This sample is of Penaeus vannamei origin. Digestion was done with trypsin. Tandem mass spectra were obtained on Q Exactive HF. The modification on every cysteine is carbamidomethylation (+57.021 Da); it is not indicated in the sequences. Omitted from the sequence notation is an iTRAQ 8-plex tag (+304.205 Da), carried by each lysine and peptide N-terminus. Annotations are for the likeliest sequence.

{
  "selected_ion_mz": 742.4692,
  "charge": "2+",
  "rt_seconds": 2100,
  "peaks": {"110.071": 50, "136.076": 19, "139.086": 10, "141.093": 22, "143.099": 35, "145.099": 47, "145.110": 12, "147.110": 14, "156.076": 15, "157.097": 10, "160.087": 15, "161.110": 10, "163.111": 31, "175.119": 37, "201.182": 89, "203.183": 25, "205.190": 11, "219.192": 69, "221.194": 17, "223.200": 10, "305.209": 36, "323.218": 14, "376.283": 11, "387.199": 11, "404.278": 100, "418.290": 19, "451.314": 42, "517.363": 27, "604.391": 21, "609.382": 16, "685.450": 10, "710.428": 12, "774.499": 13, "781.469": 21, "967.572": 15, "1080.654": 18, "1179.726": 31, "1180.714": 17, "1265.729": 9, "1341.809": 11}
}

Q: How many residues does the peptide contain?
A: It has 9 residues.

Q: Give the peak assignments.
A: 305.21 is tag ion | 376.28 is a(1) | 404.28 is b(1) | 451.31 is y(1) | 517.36 is b(2) | 604.39 is b(3) | 609.38 is y(3) | 685.45 is b(4)-18 | 710.43 is y(4) | 774.50 is b(5) | 781.47 is y(5) | 967.57 is y(7) | 1080.65 is y(8)

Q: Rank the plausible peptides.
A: VISVATGTK
Conf.: secure

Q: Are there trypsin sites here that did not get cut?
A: None.

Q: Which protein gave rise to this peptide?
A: Double-stranded RNA-specific adenosine deaminase (C7M84_009396, A0A3R7MXS8), residues 91 to 99.

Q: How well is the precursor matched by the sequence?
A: Calc. m/z 742.4688, error +0.5 ppm.

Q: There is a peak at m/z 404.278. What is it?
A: m/z 404.278, ion b(1), the first residue (V), charge 1+.